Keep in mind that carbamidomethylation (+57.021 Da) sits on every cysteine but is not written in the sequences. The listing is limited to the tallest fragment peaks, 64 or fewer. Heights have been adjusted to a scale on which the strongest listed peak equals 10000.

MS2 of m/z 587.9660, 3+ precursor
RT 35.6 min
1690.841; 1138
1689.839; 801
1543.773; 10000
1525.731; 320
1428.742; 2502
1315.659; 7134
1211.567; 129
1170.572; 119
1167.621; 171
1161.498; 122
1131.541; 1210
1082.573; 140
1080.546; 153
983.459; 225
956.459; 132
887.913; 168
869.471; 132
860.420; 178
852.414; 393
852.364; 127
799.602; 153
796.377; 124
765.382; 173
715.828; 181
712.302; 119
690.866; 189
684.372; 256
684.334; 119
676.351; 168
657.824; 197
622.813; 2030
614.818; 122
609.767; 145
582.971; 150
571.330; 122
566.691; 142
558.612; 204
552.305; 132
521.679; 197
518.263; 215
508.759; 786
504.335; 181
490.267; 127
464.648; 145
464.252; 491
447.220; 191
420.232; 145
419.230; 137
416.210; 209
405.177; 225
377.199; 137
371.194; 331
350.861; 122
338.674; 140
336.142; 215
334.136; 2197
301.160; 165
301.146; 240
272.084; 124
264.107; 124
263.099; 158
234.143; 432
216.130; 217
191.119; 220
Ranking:
1) AFDLAIDRPSPDMVSK [99%]
Calculated monoisotopic mass: 1760.8767 Da | Precursor error: -0.3 ppm | Matched intensity: 79% | Cleavages seen: 11 of 15 | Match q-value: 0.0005 | Organism: Caulobacter vibrioides | Specificity: one end was not made by the enzyme | Order not fixed by the main ion series: P9-S10, P11-D12, M13-V14, S15-K16
Assigned peaks:
mz,ion
191.12,a2
216.13,y2-H2O
234.14,y2
263.10,internal FD
334.14,b3
338.67,y6++
419.23,a4
447.22,b4
464.25,y4
490.27,a5
508.76,y9++
518.26,b5
622.81,y11++
860.42,y8
1131.54,y10
1315.66,y12
1428.74,y13
1525.73,y14-H2O
1543.77,y14
1690.84,y15

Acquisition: Species of origin: Caulobacter vibrioides NA1000. Experimental condition: strain: NA1000; medium: PYE. Peptides were produced with trypsin as the protease. Run on timsTOF Pro.